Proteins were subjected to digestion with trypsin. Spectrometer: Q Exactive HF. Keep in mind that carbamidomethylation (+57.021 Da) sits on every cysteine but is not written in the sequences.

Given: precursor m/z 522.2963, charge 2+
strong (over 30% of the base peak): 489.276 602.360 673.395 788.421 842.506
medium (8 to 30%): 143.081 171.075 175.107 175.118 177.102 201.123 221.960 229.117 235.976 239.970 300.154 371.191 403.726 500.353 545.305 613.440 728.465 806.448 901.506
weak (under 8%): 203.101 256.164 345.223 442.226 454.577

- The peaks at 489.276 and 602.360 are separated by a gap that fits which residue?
  The residue matching the gap of 113.084 is leucine or isoleucine (L/I), residue mass 113.084.

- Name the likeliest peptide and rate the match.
  AALDALGSIGR (0.99)

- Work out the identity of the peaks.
  y1 +R (175.12), y3 +IG (345.22), y5 +GS (489.28), y6 +L (602.36), y7 +A (673.40), y8 +D (788.42), y9 +L (901.51), b2 +AA (143.08), b3 +L (256.16), b4 +D (371.19), b5 +A (442.23), int. SI (201.12), int. LD (229.12), int. ALD (300.15)